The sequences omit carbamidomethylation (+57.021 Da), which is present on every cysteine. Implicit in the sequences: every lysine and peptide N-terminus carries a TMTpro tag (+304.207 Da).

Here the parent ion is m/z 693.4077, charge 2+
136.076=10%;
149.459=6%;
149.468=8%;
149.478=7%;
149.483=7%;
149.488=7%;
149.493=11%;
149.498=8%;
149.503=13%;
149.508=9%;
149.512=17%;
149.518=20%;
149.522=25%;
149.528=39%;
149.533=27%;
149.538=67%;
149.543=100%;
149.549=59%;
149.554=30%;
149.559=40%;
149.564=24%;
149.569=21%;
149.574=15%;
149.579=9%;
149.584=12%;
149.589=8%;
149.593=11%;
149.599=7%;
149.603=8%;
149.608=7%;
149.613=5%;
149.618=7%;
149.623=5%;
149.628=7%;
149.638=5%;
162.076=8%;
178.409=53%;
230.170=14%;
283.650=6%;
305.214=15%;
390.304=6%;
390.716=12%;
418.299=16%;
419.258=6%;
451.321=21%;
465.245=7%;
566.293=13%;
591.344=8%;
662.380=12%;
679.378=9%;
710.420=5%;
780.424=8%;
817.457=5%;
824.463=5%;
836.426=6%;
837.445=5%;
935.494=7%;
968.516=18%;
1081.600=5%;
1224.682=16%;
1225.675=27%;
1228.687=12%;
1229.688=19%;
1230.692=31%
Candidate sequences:
1) IGSNCVK, probability 90%
Modifications: only the fixed ones; Theoretical neutral mass: 1384.7994 Da; Explained intensity: 10%; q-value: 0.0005; Species: Homo sapiens; Observed mass: 1384.801 Da; Order taken from the database: G2-S3
Annotation: 305.214 (tag ion); 390.304 (a1); 418.299 (b1); 451.321 (y1); 710.420 (y3); 824.463 (y4); 836.426 (b5); 935.494 (b6); 968.516 (y6)

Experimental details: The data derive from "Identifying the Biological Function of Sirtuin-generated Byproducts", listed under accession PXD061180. Sample: Homo sapiens. Recorded for this sample: strain: HCT116; material: cell lysate; extract: soluble fraction after 48-58 °C heat gradient; multiplexed treatments: water control, O-acetyl-ADP-ribose, ADP-ribose, nicotinamide, NAD, AMP (1 mM each). The protein sample was treated with trypsin for digestion. Run on Orbitrap Fusion Lumos, fragmented with HCD.